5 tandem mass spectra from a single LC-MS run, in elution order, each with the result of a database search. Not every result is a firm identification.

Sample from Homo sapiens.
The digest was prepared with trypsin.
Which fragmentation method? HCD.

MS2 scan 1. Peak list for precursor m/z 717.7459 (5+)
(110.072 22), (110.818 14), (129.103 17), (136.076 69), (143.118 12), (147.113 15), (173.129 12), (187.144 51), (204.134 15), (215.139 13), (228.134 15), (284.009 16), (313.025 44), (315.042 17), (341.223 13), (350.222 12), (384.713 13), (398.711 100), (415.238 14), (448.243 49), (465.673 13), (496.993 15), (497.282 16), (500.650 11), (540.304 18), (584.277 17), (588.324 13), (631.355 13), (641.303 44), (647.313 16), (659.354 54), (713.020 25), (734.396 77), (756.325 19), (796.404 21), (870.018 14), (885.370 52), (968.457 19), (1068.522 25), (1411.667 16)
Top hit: REPLYHVIATDKDEGPNAEISYSIEDGNEHGK selected as M+1
Estimated probability: 0.90
Alternatives: none
Bonds covered: 11 of 31
Observed mass: 3583.693 Da (M+1 peak)
Stretches of unproven order: R1-Y5, I8-A9, T10-E19, I20-I24, N28-H30
Peaks accounted for: y1 (147.113); y2 (204.134); y5 (584.277); y6 (641.303); y7 (756.325); y8 (885.370); b5 (659.354); b6 (796.404); b6++ (398.711); b7++ (448.243); b9++ (540.304); b19++ (1068.522); y1-H2O (129.103); a5 (631.355); imm. H (110.072); imm. Y (136.076)

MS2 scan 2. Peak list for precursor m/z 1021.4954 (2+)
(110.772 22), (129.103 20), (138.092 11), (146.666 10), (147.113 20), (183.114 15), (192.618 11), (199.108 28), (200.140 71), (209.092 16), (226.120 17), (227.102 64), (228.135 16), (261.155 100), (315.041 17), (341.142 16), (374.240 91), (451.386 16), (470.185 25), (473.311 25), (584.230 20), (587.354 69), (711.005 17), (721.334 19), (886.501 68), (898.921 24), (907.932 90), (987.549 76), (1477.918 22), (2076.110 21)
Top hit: NLPENENNETGLENVINK selected as M+1
Estimated probability: 0.30
Alternatives: NLPEN(+0.98)ENNETGLENVINK 0.25; NLPENEN(+0.98)NETGLENVINK 0.20; NLPENENN(+0.98)ETGLENVINK 0.15
Observed mass: 2040.976 Da (M+1 peak)
Peaks accounted for (first sequence): y1 (147.113); y2 (261.155); y3 (374.240); y4 (473.311); y5 (587.354); y8 (886.501); y9 (987.549); b2 (228.135); y1-H2O (129.103); y16-NH3++ (898.921); a2 (200.140); internal PE-CO (199.108); internal PE-H2O (209.092); internal PE (227.102); internal PENEN (584.230)

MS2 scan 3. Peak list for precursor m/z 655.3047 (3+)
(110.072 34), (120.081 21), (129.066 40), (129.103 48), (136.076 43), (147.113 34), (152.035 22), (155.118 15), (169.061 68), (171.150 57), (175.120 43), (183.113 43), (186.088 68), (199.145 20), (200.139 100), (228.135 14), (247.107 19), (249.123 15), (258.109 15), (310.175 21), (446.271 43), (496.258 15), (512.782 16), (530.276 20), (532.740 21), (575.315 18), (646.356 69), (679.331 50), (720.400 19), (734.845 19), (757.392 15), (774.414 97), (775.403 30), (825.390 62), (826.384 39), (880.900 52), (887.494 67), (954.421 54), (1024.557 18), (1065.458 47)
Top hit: GQQYESMDHIQAELSAR selected as M+1
Estimated probability: 0.90
Alternatives: none
Bonds covered: 10 of 16
Observed mass: 1962.892 Da (M+1 peak)
Stretches of unproven order: G1-Q2, Y4-E5, S6-D8, L14-A16
Peaks accounted for: y1 (175.120); y4 (446.271); y5 (575.315); y6 (646.356); y7 (774.414); y8 (887.494); y9 (1024.557); y9++ (512.782); y12++ (679.331); y14++ (825.390); b2 (186.088); y7-NH3 (757.392); y13-H2O++ (734.845); y15-NH3++ (880.900); b2-NH3 (169.061); imm. H (110.072); imm. Y (136.076)

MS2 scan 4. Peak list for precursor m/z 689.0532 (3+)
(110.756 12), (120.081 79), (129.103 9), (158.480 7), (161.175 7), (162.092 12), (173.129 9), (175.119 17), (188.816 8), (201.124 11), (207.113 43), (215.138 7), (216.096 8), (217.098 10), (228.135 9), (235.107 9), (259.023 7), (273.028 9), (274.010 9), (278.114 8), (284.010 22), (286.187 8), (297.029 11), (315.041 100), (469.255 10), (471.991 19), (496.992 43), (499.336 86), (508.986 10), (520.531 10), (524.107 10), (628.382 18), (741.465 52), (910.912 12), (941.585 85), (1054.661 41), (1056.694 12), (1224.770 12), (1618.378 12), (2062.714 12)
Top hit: FSLNYNTGLISILEPVKR selected as M+1
Estimated probability: 0.45
Alternatives: FSLN(+0.98)YNTGLISILEPVKR 0.25; FSLNYN(+0.98)TGLISILEPVKR 0.20
Observed mass: 2064.138 Da (M+1 peak)
Peaks accounted for (first sequence): y1 (175.119); y4 (499.336); y5 (628.382); y6 (741.465); y8 (941.585); y9 (1054.661); y11 (1224.770); b2 (235.107); y2-NH3 (286.187); b2-H2O (217.098); a2 (207.113); internal SL-CO (173.129); internal SL (201.124); internal NT (216.096); internal LN (228.135); internal NY (278.114); imm. F (120.081)

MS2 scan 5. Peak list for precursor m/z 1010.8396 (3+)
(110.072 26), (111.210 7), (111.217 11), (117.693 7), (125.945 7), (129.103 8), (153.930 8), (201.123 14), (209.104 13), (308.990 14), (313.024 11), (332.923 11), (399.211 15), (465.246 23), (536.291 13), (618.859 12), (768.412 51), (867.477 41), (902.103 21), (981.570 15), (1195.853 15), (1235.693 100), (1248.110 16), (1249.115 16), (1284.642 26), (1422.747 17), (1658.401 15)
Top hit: EVVHATEGLDWEDKDAPGTLVGNVVHSR
Estimated probability: 0.60
Alternatives: none
Observed mass: 3029.497 Da
Peaks accounted for: y3 (399.211); y7 (768.412); y8 (867.477); y12 (1235.693); y23++ (1248.110); b4 (465.246); b5 (536.291); a2 (201.123); internal HA (209.104); imm. H (110.072)